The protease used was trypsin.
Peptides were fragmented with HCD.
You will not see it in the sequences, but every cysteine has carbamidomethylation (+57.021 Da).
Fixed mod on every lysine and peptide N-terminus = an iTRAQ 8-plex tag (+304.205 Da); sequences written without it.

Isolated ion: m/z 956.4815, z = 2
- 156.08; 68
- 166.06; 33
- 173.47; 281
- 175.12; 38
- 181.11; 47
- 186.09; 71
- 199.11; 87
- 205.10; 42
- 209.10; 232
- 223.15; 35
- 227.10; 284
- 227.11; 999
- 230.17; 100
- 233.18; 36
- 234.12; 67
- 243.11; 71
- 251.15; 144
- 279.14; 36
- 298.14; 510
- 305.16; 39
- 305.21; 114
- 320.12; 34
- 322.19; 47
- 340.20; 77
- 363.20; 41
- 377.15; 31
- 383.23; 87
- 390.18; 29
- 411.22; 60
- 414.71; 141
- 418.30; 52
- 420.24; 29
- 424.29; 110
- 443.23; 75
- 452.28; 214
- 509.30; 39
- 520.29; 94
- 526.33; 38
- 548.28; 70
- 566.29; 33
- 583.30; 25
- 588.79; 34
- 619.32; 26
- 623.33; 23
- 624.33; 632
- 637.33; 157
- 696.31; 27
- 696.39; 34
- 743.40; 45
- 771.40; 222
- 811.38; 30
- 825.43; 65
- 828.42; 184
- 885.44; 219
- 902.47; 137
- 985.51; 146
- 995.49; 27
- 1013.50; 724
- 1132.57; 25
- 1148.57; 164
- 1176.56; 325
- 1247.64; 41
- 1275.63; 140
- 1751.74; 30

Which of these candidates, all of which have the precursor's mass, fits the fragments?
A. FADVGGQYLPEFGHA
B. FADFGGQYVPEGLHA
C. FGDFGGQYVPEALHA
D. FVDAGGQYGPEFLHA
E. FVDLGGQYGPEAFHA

Answer C: FGDFGGQYVPEALHA.

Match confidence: 0.99
Peak labels: [(186.09, "internal GQ"), (199.11, "internal PE-CO"), (205.10, "internal FG"), (209.10, "y2-H2O"), (223.15, "internal LH-CO"), (227.10, "internal PE"), (227.11, "y2"), (243.11, "internal GGQ"), (251.15, "internal LH"), (298.14, "internal PEA"), (305.21, "tag ion"), (320.12, "internal GDF"), (322.19, "y3-H2O"), (340.20, "y3"), (377.15, "internal GDFG"), (390.18, "internal FGGQ"), (411.22, "internal PEAL"), (424.29, "a1"), (452.28, "b1"), (509.30, "b2"), (548.28, "internal PEALH"), (619.32, "y6-H2O"), (624.33, "b3"), (637.33, "y6"), (743.40, "a4"), (771.40, "b4"), (828.42, "b5"), (885.44, "b6"), (985.51, "a7"), (995.49, "b7-H2O"), (1013.50, "b7"), (1148.57, "a8"), (1176.56, "b8"), (1247.64, "a9"), (1275.63, "b9")]